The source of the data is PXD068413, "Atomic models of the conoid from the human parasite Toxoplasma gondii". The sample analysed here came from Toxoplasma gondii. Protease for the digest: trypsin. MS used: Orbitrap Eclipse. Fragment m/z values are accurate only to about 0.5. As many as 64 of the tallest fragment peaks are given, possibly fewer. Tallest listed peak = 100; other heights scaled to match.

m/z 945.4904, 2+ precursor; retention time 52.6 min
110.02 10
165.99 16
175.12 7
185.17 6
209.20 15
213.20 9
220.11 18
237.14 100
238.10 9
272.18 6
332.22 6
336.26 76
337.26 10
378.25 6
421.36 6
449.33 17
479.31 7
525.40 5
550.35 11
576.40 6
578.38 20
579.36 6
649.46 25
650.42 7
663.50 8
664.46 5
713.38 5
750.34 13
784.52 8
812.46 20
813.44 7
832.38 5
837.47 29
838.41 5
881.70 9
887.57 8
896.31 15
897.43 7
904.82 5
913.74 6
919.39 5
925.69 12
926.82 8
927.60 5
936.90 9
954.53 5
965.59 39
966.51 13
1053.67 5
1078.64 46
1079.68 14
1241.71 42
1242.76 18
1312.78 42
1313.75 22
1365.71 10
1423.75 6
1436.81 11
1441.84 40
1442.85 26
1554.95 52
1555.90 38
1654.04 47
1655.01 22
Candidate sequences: {"VHVLEAYLQSSSASGVSR": "99%"}
PTMs: none
Share of listed intensity explained: 84%
Bond coverage: 13 of 17
Protein: Uncharacterized protein (TGME49_234270, S8GEH3)
Residues: 1025-1042
Organism: Toxoplasma gondii
Measured neutral mass: 1888.966 Da
Marked peaks:
ion	m/z
y1	175.12
y6	576.40
y7	663.50
y8	750.34
y9	837.47
y10	965.59
y11	1078.64
y12	1241.71
y13	1312.78
y14	1441.84
y15	1554.95
y16	1654.04
y17++	896.31
b2	237.14
b3	336.26
b4	449.33
b5	578.38
b6	649.46
b7	812.46
b8	925.69
b9	1053.67
y14-H2O	1423.75
a2	209.20
a4	421.36
a5	550.35
a7	784.52
p-H2O++	936.90
imm. H	110.02
b5 isotope	579.36
b6 isotope	650.42
y7 isotope	664.46
b7 isotope	813.44
y9 isotope	838.41
b8 isotope	926.82
y10 isotope	966.51
y11 isotope	1079.68
y12 isotope	1242.76
y13 isotope	1313.75
y14 isotope	1442.85
y15 isotope	1555.90
y16 isotope	1655.01